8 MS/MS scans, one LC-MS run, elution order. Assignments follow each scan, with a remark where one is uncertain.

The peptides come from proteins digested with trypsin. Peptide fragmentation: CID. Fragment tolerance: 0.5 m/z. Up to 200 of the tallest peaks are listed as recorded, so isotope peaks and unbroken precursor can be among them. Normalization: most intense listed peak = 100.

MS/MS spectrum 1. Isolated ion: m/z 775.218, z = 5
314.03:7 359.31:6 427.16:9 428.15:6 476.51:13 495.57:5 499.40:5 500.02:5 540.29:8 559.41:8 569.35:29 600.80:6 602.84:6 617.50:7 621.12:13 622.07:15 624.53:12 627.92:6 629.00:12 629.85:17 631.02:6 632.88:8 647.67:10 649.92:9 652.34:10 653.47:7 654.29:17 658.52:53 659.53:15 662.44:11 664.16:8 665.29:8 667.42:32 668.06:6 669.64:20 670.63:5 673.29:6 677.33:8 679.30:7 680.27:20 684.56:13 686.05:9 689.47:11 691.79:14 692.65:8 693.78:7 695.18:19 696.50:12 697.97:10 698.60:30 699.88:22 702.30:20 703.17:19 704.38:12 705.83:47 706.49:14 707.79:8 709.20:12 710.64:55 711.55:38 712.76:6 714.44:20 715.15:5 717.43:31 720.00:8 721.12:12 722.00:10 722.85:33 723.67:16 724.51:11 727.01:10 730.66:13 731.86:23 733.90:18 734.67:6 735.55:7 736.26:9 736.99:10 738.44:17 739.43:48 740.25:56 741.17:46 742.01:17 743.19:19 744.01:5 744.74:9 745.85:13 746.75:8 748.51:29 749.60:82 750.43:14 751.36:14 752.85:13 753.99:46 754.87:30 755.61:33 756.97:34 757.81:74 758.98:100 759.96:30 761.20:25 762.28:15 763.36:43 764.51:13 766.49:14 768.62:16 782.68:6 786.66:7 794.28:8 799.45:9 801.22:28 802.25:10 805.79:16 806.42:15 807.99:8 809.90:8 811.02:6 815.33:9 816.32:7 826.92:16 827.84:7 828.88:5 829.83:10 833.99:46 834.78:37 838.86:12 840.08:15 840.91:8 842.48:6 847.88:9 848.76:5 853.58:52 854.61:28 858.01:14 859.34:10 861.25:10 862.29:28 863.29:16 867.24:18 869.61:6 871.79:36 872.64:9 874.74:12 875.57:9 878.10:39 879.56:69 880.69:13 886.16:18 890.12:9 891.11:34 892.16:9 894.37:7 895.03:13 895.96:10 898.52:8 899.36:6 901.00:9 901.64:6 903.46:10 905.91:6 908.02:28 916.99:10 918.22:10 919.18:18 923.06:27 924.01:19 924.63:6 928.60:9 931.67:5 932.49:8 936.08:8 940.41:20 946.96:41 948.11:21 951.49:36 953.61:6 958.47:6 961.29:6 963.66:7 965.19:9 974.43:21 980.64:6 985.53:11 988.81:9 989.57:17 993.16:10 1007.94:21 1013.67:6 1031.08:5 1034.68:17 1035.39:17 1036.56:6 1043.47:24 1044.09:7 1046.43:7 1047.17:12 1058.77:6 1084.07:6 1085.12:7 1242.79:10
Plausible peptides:
1. LAELLLEHDAHPNAAGKN(+0.98)GLTPLHVAVHHNNLDIVK, probability 0.40
2. LAELLLEHDAHPNAAGKNGLTPLHVAVHHNN(+0.98)LDIVK, probability 0.15
3. LAELLLEHDAHPNAAGKNGLTPLHVAVHHN(+0.98)NLDIVK, probability 0.10
4. LAELLLEHDAHPN(+0.98)AAGKNGLTPLHVAVHHNNLDIVK, probability 0.05
Same sequence; the site is what is uncertain.
Identified fragments under the best match: b3 at 314.03, y3 at 359.31, b4 at 427.16, b5 at 540.29, b22 3+ at 755.61, y7 at 815.33, y15 2+ at 853.58, b17 2+ at 891.11, y27 3+ at 946.96, b9 at 1034.68, b21 2+ at 1084.07

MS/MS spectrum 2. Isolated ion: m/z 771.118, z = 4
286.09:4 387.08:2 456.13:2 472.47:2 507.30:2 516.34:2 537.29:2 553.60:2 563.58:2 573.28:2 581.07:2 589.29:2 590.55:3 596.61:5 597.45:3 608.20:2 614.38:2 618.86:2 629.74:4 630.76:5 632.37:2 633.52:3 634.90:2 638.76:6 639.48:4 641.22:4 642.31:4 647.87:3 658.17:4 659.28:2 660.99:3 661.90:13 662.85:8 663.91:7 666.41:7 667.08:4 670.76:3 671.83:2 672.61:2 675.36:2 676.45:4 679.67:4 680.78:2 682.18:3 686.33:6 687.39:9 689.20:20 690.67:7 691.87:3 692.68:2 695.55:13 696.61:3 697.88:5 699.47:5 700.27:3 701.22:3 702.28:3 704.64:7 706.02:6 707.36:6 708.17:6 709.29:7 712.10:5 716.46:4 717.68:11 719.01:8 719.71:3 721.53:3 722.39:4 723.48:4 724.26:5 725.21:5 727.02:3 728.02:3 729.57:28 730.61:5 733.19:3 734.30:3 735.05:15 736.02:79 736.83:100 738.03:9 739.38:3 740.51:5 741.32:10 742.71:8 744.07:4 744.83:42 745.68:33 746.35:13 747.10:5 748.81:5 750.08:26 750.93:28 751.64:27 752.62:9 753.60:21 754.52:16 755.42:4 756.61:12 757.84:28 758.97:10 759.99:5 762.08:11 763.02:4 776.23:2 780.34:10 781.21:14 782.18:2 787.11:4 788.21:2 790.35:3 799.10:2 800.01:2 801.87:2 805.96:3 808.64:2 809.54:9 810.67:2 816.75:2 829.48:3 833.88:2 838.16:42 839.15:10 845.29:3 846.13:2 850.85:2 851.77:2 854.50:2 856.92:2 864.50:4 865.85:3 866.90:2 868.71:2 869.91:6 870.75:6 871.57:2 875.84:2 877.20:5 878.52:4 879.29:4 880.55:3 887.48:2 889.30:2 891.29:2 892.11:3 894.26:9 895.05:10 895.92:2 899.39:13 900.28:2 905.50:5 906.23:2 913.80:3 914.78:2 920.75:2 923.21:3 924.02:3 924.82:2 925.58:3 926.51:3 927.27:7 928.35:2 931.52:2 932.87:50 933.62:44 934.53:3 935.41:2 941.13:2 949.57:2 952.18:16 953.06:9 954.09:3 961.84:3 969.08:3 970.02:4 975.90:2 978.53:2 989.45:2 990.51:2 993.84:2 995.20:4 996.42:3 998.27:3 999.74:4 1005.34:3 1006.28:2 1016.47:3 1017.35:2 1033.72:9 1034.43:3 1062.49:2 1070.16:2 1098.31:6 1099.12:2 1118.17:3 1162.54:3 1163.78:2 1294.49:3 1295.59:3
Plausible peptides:
1. VWTSGQVEEYDLDADDINSRVEM(+57.02)KPK, probability 0.40
2. VWTSGQVEEYDLDADDINSRVEMK(+57.02)PK, probability 0.15
3. VWTSGQVEEYDLDADDINSRVE(+57.02)MKPK, probability 0.15
Same sequence; the site is what is uncertain.
Identified fragments under the best match: b2 at 286.09, y11 2+ at 687.39, y5 at 689.20, b7-NH3 at 741.32, y12 2+ at 744.83, b13 2+ at 762.08, y13 2+ at 780.34, y14 2+ at 838.16, y15 2+ at 894.26, y23 3+ at 899.39, y24 3+ at 932.87, y16 2+ at 952.18, b9 at 1016.47, b9 M+1 at 1017.35, y17 2+ at 1033.72, b11 at 1294.49, b11 M+1 at 1295.59

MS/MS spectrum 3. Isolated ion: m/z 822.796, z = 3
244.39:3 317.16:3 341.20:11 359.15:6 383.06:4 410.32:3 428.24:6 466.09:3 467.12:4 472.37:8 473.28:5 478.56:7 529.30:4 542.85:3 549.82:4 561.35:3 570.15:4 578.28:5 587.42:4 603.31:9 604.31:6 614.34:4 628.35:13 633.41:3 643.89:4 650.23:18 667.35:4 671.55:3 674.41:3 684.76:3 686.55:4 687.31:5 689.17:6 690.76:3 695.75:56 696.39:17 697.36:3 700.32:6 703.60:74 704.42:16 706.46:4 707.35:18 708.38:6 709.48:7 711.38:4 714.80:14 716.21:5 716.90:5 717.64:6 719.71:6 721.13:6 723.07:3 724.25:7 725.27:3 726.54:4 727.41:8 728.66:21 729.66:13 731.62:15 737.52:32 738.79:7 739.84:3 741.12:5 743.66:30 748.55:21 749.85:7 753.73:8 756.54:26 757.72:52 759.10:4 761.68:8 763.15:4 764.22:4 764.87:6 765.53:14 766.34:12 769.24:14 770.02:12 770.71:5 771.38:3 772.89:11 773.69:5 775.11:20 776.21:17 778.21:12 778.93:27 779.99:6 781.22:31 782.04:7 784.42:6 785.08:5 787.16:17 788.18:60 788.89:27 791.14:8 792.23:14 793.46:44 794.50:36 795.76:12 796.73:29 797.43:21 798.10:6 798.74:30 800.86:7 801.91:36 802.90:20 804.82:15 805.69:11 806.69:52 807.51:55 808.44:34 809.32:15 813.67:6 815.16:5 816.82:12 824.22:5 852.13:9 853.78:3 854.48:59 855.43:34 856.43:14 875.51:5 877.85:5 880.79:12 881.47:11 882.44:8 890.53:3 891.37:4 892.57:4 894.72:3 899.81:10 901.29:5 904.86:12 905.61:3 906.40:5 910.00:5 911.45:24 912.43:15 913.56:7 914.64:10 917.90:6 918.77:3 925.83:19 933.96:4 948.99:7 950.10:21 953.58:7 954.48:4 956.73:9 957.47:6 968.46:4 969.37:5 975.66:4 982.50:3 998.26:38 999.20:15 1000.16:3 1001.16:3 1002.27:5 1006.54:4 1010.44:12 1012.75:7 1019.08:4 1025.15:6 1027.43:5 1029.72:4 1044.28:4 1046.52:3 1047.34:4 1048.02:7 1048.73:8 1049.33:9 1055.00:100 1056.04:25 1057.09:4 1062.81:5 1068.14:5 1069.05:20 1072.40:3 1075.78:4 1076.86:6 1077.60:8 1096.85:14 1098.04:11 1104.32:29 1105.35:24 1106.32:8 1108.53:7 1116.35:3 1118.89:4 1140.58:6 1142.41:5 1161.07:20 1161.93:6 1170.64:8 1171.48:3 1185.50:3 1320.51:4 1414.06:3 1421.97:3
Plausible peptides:
1. SGLTPLHLVSQEGH(+57.02)VPVADVLIK, probability 0.55
2. SGLTPLHLVSQE(+57.02)GHVPVADVLIK, probability 0.10
3. SGLTPLH(+57.02)LVSQEGHVPVADVLIK, probability 0.05
Same sequence; the site is what is uncertain.
Identified fragments under the best match: b4-H2O at 341.20, b4 at 359.15, y4 at 472.37, y5 at 587.42, y11 2+ at 603.31, y19 3+ at 703.60, b7 at 706.46, y13 2+ at 731.62, y20 3+ at 737.52, b14-H2O 2+ at 748.55, b14 2+ or y7 at 757.72, y14 2+ or y21 3+ at 775.11, b15 2+ at 806.69, parent-H2O 3+ at 816.82, y8 at 854.48, y16 2+ at 881.47, b17 2+ at 904.86, y9 at 953.58, y9 M+1 at 954.48, b19 2+ at 998.26, y19 2+ at 1055.00, b21 2+ at 1104.32

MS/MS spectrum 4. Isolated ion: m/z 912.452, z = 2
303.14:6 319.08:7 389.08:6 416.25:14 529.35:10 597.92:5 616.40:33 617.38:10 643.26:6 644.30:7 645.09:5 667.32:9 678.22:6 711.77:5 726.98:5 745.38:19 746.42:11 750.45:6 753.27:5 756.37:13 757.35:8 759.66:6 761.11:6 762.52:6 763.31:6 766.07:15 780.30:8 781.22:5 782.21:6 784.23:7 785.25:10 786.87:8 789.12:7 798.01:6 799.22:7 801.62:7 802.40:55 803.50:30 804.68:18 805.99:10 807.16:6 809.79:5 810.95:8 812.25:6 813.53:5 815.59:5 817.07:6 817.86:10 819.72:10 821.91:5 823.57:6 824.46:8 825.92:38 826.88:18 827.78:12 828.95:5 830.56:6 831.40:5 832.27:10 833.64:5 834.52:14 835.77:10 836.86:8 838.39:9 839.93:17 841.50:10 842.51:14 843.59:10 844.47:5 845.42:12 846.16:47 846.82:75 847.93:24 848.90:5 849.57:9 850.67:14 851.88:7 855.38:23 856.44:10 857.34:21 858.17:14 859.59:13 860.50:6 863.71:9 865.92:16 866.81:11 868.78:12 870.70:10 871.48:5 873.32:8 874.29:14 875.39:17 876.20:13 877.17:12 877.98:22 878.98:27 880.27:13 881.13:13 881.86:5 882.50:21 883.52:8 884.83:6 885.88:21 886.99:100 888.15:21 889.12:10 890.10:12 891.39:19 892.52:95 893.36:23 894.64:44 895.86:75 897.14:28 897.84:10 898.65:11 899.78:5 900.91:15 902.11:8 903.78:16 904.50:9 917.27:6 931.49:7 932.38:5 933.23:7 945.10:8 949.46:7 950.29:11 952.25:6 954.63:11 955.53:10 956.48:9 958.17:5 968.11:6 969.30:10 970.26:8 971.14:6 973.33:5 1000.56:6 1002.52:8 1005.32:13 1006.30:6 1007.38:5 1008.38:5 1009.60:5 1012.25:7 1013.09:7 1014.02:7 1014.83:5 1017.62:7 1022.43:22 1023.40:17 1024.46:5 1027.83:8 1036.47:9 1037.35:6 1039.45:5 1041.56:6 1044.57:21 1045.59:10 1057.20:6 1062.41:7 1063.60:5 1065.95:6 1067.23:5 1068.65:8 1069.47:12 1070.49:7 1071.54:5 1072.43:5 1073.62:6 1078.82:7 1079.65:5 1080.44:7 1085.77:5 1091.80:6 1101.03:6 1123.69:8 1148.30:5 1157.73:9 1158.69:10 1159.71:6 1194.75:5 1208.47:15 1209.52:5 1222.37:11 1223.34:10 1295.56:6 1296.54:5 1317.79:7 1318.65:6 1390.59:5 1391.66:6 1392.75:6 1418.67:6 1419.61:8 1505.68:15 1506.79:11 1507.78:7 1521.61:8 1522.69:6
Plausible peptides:
1. (+57.02)-NFSTC(+57.02)LELGESLLQR, probability 0.70
Identified fragments: y2 at 303.14, b2 at 319.08, b3-NH3 at 389.08, y3 at 416.25, y4 at 529.35, y5 at 616.40, y5 M+1 at 617.38, b5 at 667.32, y6 at 745.38, y6 M+1 at 746.42, b6-NH3 at 763.31, b6 at 780.30, y7 at 802.40, y7 M+1 at 803.50, b7-H2O at 891.39, b8 at 1022.43, b8 M+1 at 1023.40, y9 at 1044.57, y9 M+1 at 1045.59, b9-NH3 at 1062.41, b9-NH3 M+1 at 1063.60, y10 at 1157.73, b10 at 1208.47, b10 M+1 at 1209.52, b11 at 1295.56, b11 M+1 at 1296.54, b12-H2O at 1390.59, b12-NH3 at 1391.66, b12-NH3 M+1 at 1392.75, y12 at 1418.67, y13 at 1505.68, y13 M+1 at 1506.79, b13 at 1521.61, b13 M+1 at 1522.69

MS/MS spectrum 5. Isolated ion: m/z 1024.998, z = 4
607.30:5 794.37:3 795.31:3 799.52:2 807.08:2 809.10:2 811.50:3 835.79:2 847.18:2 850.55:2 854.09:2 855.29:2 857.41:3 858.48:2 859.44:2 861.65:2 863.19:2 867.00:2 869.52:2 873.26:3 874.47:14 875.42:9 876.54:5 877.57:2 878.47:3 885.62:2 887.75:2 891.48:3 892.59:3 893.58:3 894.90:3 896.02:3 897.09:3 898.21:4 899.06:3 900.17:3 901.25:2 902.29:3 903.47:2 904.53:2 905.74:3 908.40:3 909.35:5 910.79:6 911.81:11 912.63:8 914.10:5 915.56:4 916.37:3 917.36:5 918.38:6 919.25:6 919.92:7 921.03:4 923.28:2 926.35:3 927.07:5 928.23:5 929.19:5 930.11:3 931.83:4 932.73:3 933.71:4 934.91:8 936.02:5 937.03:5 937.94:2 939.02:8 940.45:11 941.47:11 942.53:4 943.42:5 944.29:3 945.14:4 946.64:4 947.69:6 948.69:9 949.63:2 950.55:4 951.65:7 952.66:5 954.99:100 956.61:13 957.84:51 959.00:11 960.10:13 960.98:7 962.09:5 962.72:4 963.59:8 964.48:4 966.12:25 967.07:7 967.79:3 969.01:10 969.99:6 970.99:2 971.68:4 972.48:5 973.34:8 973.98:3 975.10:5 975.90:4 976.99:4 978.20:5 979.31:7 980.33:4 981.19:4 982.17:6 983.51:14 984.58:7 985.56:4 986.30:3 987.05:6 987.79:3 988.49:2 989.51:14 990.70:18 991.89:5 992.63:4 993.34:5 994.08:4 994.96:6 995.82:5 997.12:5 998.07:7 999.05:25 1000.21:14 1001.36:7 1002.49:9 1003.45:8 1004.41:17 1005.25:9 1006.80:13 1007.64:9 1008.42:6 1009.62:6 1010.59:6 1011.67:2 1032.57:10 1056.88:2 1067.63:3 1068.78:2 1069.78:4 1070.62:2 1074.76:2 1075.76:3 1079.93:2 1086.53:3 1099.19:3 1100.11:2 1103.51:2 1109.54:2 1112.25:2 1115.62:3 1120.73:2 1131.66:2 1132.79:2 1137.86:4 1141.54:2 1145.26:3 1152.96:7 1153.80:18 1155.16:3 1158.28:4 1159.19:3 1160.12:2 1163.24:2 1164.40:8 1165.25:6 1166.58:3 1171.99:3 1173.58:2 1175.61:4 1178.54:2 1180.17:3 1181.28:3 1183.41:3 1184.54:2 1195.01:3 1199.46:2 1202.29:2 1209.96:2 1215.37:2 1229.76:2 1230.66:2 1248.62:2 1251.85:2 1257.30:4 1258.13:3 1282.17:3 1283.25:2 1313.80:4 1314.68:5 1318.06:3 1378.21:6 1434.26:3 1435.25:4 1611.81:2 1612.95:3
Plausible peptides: unknown

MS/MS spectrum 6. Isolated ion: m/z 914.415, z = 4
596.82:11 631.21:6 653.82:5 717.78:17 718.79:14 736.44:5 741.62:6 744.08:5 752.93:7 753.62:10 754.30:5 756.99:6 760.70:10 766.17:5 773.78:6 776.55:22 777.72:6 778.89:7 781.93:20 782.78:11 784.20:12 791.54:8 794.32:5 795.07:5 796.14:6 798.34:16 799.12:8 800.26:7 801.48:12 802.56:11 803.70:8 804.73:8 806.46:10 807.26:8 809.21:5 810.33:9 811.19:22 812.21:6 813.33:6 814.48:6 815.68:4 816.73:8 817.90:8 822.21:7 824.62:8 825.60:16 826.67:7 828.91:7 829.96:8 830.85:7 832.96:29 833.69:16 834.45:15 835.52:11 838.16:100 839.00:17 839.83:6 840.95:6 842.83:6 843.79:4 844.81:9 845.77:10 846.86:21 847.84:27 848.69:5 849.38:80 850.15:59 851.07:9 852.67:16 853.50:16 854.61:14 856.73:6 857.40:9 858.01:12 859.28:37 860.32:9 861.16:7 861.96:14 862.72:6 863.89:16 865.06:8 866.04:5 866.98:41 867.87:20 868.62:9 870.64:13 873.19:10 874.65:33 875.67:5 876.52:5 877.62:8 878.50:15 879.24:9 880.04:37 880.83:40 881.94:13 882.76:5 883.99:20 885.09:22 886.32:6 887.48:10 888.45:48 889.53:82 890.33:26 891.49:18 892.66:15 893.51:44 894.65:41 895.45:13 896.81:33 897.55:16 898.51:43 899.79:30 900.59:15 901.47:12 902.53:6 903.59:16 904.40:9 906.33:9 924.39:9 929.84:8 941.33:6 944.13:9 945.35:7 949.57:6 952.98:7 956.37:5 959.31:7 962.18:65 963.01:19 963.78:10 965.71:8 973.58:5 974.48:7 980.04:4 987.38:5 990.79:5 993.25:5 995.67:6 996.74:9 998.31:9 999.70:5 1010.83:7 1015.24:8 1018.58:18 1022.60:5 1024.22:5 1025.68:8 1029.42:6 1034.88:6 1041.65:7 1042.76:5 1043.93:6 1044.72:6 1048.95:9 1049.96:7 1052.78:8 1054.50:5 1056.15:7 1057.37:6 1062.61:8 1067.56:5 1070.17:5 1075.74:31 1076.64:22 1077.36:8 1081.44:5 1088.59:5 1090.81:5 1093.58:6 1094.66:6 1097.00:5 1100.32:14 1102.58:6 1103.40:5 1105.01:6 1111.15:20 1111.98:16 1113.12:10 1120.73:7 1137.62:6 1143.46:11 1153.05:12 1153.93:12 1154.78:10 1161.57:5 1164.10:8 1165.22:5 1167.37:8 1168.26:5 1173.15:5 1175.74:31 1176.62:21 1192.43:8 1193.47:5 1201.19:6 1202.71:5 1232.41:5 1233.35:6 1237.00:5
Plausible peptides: unidentified

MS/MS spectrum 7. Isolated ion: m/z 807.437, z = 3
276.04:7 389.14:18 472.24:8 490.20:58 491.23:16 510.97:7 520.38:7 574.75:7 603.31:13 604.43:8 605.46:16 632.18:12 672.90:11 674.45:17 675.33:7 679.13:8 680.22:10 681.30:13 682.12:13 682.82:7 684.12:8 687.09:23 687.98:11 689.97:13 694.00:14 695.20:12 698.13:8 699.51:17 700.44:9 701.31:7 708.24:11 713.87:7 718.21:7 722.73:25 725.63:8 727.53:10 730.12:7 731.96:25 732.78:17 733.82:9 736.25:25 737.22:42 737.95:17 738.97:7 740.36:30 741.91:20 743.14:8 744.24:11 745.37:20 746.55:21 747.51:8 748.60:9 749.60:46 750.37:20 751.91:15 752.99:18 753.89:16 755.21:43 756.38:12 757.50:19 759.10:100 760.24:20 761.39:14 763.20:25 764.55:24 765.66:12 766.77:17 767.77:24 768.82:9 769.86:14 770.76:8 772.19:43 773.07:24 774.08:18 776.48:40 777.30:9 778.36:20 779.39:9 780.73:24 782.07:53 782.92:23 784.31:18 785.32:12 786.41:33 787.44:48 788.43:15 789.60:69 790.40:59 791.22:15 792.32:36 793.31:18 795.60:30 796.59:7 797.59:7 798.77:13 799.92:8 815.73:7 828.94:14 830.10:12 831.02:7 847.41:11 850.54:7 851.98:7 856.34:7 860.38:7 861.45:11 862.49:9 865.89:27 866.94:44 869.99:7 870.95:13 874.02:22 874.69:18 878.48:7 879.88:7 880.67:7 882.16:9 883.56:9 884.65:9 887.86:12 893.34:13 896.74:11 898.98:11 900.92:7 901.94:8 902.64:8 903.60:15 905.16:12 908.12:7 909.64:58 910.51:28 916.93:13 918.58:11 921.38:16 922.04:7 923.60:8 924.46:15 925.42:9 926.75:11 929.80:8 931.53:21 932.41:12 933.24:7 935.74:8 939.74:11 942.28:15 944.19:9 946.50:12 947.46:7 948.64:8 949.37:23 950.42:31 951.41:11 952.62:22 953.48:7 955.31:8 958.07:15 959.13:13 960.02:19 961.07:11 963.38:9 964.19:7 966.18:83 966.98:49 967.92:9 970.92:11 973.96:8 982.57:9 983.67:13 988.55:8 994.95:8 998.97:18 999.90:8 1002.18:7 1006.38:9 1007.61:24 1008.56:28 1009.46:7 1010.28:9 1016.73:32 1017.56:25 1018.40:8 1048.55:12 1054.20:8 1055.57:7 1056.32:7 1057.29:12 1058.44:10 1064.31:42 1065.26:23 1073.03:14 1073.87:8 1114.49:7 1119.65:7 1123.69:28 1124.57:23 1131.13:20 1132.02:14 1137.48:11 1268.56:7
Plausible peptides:
1. (+57.02)-LRDPAAAASELGYVFQAITLTR, probability 0.55
2. LRD(+57.02)PAAAASELGYVFQAITLTR, probability 0.05
Same sequence; the site is what is uncertain.
Identified fragments under the best match: y2 at 276.04, y3 at 389.14, y4-H2O at 472.24, y4 at 490.20, y4 M+1 at 491.23, y5 at 603.31, b12 2+ at 605.46, y6 at 674.45, y6 M+1 at 675.33, b6 at 681.30, b13 2+ at 687.09, b16 2+ at 874.02, b17 2+ at 909.64, b18 2+ at 966.18, b19 2+ at 1016.73, y9 at 1048.55, b20-H2O 2+ at 1064.31, b20 2+ at 1073.03, b21 2+ at 1123.69, y11 at 1268.56

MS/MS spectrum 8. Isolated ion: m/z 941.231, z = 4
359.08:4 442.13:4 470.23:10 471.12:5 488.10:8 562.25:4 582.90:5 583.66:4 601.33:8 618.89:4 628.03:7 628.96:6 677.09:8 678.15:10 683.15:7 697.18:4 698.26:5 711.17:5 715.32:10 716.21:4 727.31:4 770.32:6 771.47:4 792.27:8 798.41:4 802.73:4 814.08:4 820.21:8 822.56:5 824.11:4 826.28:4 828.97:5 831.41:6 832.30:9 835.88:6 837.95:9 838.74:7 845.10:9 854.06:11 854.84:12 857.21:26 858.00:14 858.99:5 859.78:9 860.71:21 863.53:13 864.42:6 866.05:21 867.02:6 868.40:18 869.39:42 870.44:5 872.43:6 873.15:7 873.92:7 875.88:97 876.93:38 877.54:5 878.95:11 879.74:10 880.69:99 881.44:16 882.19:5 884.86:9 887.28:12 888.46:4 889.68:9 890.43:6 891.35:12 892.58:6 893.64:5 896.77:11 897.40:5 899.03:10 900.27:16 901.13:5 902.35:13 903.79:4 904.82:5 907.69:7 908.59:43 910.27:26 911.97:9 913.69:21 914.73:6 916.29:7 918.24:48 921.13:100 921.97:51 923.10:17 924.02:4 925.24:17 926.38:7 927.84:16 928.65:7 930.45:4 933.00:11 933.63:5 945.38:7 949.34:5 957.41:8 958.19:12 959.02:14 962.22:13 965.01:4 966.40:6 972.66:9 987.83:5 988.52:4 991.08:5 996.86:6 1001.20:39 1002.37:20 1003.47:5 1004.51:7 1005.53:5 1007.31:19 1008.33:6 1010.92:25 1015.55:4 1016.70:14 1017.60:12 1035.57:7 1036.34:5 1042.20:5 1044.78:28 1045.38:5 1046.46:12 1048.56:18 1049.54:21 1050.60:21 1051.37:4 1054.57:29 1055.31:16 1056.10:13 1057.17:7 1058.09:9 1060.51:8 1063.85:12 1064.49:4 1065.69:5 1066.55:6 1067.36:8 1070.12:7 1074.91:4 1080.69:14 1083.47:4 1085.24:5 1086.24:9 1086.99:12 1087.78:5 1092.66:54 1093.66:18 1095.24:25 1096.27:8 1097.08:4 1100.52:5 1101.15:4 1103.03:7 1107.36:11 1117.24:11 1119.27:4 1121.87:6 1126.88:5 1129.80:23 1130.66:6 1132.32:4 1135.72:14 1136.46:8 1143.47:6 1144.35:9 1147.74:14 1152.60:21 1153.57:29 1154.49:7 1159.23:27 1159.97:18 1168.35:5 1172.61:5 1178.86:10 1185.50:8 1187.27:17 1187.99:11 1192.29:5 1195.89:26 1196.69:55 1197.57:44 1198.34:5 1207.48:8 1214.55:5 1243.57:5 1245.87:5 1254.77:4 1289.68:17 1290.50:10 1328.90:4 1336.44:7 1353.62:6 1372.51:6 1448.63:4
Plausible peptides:
1. SSIAELNNNIQSVSDTSSVTFQ(+0.98)YLTLLKDMWKK, probability 0.35
2. SSIAELNNNIQ(+0.98)SVSDTSSVTFQYLTLLKDMWKK, probability 0.15
3. SSIAELNNN(+0.98)IQSVSDTSSVTFQYLTLLKDMWKK, probability 0.10
4. SSIAELNN(+0.98)NIQSVSDTSSVTFQYLTLLKDMWKK, probability 0.10
Same sequence; the site is what is uncertain.
Identified fragments under the best match: b5-H2O at 470.23, b6 at 601.33, b7 at 715.32, b7 M+1 at 716.21, b17 2+ at 880.69, y14 2+ at 908.59, y15 2+ at 958.19, y16 2+ at 1001.20, y28 3+ at 1092.66, y20 2+ at 1196.69, y22 2+ at 1289.68